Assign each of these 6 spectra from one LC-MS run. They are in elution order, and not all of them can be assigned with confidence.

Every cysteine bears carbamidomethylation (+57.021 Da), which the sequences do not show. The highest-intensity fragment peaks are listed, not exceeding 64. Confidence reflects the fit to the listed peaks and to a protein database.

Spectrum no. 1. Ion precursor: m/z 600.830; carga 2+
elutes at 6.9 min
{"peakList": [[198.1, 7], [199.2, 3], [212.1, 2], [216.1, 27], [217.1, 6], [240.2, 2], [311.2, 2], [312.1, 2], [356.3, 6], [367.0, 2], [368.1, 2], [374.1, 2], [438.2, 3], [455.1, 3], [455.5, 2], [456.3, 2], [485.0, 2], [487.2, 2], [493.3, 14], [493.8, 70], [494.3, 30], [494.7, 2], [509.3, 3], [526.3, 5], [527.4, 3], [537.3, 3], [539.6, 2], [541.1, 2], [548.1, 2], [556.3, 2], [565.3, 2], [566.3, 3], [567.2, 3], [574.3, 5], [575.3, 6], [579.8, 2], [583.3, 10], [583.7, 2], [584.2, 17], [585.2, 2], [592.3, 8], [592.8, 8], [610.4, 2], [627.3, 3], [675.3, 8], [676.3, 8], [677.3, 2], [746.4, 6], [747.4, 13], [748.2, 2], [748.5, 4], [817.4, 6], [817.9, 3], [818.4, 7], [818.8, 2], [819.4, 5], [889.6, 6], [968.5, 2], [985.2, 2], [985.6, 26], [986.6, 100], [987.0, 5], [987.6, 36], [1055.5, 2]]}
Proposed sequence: no confident match

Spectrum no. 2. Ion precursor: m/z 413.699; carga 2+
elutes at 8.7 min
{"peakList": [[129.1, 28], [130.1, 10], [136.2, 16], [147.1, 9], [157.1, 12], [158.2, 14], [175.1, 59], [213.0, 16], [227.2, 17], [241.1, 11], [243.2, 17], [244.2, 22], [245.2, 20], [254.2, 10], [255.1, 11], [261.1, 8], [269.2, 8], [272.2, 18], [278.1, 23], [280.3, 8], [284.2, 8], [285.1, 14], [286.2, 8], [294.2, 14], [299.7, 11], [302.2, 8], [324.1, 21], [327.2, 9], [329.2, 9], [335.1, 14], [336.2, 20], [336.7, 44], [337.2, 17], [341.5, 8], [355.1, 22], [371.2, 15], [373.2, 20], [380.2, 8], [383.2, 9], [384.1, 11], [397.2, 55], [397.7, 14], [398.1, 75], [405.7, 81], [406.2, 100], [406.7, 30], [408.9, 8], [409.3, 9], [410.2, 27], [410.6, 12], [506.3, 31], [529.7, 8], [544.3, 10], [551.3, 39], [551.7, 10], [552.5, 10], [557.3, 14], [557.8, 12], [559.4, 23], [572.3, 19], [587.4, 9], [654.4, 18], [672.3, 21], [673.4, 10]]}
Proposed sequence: no reliable match

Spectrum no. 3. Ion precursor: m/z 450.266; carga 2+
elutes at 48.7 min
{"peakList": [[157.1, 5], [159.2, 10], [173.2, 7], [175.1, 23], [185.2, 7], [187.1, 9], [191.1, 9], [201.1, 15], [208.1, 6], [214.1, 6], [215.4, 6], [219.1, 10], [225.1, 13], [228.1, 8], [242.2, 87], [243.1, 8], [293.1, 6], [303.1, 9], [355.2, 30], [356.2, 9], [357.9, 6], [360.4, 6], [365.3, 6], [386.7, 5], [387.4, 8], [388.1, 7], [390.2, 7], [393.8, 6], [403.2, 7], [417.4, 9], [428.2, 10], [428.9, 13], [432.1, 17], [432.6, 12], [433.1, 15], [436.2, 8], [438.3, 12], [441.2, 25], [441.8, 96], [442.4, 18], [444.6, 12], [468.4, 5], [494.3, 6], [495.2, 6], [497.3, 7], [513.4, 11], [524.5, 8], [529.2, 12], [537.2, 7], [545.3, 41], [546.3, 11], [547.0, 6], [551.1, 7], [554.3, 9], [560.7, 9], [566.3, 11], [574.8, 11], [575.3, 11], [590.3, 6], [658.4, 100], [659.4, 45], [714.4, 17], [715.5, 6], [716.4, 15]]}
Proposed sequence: IQILEQR
Certainty: likely, 70%
Alternatives: IQILQER, long shot, 15%
Peaks accounted for under the best match: y1-H2O 157.1, y1 175.1, a2 214.1, b2-NH3 225.1, b2 242.2, y2 303.1, b3 355.2, b3 13C 356.2, y6++ 393.8, y3 432.1, p-H2O++ 441.2, b4 468.4, y4 545.3, y4 13C 546.3, y5 658.4, y5 13C 659.4

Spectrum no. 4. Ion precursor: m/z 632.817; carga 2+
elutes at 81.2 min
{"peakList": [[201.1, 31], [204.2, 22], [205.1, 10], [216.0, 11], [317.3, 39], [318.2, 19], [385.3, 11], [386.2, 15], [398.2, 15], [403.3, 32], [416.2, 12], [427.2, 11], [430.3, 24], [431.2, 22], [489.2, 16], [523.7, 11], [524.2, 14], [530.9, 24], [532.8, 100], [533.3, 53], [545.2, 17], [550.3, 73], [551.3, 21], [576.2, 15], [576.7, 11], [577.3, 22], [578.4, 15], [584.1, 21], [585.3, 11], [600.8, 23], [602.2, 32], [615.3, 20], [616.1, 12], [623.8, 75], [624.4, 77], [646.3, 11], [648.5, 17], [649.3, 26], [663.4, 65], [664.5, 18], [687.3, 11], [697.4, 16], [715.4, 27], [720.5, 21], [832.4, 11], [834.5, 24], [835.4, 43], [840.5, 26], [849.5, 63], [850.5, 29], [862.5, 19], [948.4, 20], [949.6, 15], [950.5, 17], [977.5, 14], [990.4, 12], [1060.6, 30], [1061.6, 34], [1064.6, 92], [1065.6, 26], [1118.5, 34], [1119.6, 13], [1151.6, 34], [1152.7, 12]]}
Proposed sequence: no confident match

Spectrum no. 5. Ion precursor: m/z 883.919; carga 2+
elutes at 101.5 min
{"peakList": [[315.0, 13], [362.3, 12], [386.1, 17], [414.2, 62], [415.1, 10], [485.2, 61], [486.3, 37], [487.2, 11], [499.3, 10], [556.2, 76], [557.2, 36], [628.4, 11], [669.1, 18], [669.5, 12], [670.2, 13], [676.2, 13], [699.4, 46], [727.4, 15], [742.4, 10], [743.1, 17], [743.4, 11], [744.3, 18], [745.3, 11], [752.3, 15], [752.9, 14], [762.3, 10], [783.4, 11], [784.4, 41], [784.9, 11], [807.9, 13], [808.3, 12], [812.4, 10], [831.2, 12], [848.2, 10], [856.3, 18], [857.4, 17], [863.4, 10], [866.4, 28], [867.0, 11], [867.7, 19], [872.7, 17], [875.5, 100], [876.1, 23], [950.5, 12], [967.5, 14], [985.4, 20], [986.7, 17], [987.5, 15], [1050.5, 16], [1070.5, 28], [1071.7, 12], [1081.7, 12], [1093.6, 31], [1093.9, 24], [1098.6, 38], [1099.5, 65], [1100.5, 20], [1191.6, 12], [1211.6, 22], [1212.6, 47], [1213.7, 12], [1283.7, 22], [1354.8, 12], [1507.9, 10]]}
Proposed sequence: no confident match

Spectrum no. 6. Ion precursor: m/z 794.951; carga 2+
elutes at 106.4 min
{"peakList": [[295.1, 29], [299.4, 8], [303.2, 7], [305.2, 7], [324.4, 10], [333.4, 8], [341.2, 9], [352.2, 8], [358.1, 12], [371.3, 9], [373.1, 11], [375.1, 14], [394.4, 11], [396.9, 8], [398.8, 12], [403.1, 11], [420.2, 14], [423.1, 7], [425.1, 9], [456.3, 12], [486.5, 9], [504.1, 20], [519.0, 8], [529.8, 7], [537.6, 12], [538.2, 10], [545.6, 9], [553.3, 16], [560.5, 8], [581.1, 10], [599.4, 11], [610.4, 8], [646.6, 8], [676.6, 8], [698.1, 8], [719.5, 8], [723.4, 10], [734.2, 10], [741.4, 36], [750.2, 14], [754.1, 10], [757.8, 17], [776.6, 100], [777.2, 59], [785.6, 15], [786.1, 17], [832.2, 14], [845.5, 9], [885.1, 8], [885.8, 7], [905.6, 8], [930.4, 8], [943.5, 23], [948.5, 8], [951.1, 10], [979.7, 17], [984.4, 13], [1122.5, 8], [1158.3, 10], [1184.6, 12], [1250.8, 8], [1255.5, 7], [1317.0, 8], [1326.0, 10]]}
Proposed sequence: no reliable match

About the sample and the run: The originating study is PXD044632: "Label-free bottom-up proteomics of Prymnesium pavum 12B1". Organism of origin: Prymnesium parvum. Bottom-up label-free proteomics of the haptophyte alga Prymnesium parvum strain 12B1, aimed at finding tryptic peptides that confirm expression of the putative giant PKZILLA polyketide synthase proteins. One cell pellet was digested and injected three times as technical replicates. Lyophilized cells lysed in urea/SDS buffer, sonicated, reduced (DTT), alkylated (IAA), trypsin digested; nanoLC C18 (150 mm) 183-min gradient, Orbitrap Fusion positive mode, data-dependent HCD with ion-trap MS2. Proteins were cut into peptides with trypsin. Instrument = Orbitrap Fusion; fragmentation = CID. Fragment tolerance: 0.5 m/z.